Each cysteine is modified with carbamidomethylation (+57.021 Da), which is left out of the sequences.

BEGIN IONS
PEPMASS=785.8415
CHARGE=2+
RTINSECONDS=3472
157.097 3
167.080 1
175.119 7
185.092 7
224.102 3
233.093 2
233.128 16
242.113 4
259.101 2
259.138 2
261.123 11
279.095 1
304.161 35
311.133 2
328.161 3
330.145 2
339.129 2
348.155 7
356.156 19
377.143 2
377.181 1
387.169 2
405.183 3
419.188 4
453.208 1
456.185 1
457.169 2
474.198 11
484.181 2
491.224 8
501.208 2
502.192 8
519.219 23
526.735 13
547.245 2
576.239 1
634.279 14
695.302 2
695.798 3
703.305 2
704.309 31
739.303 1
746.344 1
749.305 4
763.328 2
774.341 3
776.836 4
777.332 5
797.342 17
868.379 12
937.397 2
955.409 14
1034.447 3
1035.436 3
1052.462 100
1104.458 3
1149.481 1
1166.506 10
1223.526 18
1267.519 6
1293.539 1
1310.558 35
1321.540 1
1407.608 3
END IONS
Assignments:
1052.462	y9
304.161	y2
1310.558	y12
704.309	y13^2
519.219	b5
356.156	internal PSGN
1223.526	y11
797.342	y6
233.128	a2
634.279	y5
955.409	y8
526.735	y9^2
868.379	y7
261.123	b2
1166.506	y10
491.224	a5
502.192	b5-NH3
175.119	y1
348.155	b3
185.092	internal PS
1267.519	b12
777.332	precursor-NH3^2
776.836	precursor-H2O^2
242.113	internal PSG
419.188	y3
1407.608	y13
774.341	b8
1035.436	y9-NH3
157.097	internal PS-CO
1034.447	y9-H2O
224.102	internal PSG-H2O
695.798	y13-NH3^2
695.302	y13-H2O^2
330.145	b3-H2O
937.397	b9
387.169	b4-H2O
259.101	internal SGN
547.245	y4
501.208	b5-H2O
703.305	b7
1149.481	y10-NH3
167.080	internal PS-H2O
746.344	a8
453.208	internal PSGNP
1293.539	y12-NH3
Peptide call: YPSGNPSAYSQDER
How sure: near certain, 99%
PTMs: none; Formula: C66H95N19O26; Precursor mass error: -0.7 ppm; Share of listed intensity explained: 91%; Species: Aquifex aeolicus

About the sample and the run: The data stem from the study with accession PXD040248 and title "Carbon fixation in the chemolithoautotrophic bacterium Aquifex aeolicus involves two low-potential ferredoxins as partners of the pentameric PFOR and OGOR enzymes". Sample source (organism): Aquifex aeolicus. Protease used: trypsin. Recorded with HCD fragmentation (instrument: Q Exactive).